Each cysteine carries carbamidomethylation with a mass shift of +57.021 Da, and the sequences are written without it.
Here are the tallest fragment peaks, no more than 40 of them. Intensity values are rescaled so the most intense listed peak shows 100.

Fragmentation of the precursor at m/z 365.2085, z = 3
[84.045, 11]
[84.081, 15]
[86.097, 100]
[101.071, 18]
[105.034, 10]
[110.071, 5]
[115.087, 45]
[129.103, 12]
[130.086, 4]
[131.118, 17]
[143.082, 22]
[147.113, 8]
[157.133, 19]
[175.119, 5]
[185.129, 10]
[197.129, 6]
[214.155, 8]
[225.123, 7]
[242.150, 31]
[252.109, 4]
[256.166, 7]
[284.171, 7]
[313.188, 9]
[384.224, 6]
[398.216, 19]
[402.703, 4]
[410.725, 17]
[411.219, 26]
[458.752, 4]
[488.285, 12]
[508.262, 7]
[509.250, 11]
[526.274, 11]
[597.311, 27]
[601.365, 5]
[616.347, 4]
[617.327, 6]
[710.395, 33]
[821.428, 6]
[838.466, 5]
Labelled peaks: 147.113 = y1 +K; 284.171 = y2 +H; 398.216 = y4 +GG; 526.274 = y5 +Q; 597.311 = y6 +A; 710.395 = y7 +L; 143.082 = b2 +AA; 256.166 = b3 +L; 384.224 = b4 +Q; 129.103 = y1-H2O; 130.086 = y1-NH3; 509.250 = y5-NH3; 821.428 = y8-NH3; 411.219 = y8-NH3 2+; 115.087 = a2; 157.133 = AL-CO internal; 185.129 = AL internal; 214.155 = LQ-CO internal; 242.150 = LQ internal; 252.109 = GGH internal; 313.188 = ALQ internal; 84.045 = imm Q-NH3; 84.081 = imm K-NH3; 86.097 = imm L/I; 101.071 = imm Q; 110.071 = imm H
Suggested sequence: AALQLAQGGHK (high)
Modifications: none | Elemental formula: C47H80N16O14 | Intensity explained: 81% | Cleavages seen: 8 of 10 | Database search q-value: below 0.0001 | Taxon: Pseudomonas aeruginosa | Stretches of unproven order: none

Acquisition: The analysed material came from Pseudomonas aeruginosa PAO1. The study asks how Pseudomonas aeruginosa changes its proteome when it senses siderophores made by other microbes (xenosiderophores). PAO1 was grown under iron starvation with or without different xenosiderophores, and cell lysates were analysed by shotgun proteomics in biological triplicates. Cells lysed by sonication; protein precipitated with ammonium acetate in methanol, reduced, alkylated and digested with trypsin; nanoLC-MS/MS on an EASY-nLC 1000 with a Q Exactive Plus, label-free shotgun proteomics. Sample conditions: strain: PAO1; material: cell lysate; medium: iron-starvation medium. Protein cleavage by trypsin.